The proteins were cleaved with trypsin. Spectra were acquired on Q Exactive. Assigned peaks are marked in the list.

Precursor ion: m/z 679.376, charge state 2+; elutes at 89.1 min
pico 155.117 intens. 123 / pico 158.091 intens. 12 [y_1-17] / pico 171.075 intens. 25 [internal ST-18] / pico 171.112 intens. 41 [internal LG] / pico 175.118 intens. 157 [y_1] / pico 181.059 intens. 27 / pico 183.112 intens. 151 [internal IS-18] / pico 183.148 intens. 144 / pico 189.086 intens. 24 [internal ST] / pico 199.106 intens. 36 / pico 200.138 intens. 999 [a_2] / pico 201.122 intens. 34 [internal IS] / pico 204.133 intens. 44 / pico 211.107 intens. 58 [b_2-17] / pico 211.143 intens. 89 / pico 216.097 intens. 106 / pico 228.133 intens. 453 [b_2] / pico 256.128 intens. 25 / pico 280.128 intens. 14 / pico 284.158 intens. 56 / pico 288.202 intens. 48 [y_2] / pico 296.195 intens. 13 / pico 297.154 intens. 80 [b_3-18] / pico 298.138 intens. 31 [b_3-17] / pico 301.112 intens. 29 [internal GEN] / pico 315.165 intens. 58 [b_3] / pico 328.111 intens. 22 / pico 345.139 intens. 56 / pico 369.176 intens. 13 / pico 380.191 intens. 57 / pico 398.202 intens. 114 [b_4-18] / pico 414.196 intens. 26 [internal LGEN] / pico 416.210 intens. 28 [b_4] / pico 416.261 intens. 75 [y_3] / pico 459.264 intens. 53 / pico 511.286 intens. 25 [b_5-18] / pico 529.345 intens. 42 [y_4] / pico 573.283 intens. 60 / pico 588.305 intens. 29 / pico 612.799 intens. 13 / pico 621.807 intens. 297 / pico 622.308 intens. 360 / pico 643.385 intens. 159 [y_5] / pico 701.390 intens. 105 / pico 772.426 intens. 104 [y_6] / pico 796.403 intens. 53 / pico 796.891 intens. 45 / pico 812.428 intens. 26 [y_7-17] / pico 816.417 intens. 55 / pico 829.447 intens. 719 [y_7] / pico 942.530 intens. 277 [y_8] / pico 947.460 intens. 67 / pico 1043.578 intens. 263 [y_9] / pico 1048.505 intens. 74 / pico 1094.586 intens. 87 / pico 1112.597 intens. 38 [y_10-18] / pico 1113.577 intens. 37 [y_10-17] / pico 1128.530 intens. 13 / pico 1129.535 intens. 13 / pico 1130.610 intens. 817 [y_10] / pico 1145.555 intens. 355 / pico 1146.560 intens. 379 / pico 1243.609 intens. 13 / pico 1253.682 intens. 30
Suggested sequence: NISTLGENIQIR - 99%
Elemental formula: C57H100N18O20
Theoretical neutral mass: 1356.7361 Da
Backbone bonds with an ion: 10 of 11
Neutral mass: 1356.737 Da
Termini: one end was not made by the enzyme
Order not shown by the fragments: N1-I2